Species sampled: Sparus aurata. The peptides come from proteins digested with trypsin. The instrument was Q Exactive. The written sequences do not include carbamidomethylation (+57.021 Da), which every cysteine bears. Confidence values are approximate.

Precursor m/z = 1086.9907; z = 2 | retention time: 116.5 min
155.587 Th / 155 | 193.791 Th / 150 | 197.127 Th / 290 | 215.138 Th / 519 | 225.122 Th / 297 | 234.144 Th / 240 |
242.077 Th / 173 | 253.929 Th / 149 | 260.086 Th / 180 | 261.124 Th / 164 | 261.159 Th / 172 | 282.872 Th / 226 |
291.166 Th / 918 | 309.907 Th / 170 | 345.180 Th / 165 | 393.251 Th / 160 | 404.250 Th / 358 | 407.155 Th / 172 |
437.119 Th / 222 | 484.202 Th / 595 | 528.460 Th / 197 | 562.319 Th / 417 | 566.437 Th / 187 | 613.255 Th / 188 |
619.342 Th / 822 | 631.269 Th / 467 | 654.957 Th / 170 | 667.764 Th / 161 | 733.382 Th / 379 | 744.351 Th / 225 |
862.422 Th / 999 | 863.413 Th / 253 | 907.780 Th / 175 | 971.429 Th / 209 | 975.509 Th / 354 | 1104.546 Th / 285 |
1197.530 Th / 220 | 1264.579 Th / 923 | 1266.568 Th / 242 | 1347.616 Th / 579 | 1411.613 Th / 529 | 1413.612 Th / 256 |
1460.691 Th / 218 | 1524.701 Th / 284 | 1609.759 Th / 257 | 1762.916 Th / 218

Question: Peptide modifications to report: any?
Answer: Yes. Modification(s): oxidation on M8.

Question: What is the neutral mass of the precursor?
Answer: 2171.967 Da, calculated as (m/z − 1.00728) × 2.

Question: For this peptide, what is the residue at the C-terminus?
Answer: Lysine, symbol K.

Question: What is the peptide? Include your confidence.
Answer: EIGSDFLM[+15.9949]CEIENGGTLGSK - 99%

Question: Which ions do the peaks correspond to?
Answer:
* 215.14 = a2
* 225.12 = b2-H2O
* 234.14 = y2
* 242.08 = int GSD-H2O
* 260.09 = int GSD
* 261.12 = int LM[+15.9949]
* 261.16 = int FL
* 291.17 = y3
* 404.25 = y4
* 407.16 = int GSDF
* 484.20 = b5-H2O
* 562.32 = y6
* 619.34 = y7
* 631.27 = b6-H2O
* 733.38 = y8
* 744.35 = b7-H2O
* 862.42 = y9
* 975.51 = y10
* 1104.55 = y11
* 1264.58 = y12
* 1347.62 = y13-CH4SO
* 1411.61 = y13
* 1524.70 = y14

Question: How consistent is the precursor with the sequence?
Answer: Calculated m/z: 1086.9930; error: -2.1 ppm.

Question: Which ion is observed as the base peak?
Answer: Peak at m/z 862.422, assigned y9: the last 9 residues (ENGGTLGSK), charge 1+.

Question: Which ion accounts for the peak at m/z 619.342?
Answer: The signal at m/z 619.342 corresponds to y7, namely the last 7 residues (GGTLGSK), charge 1+.

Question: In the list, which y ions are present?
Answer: y2, y3, y4, y6, y7, y8, y9, y10, y11, y12, y13 and y14.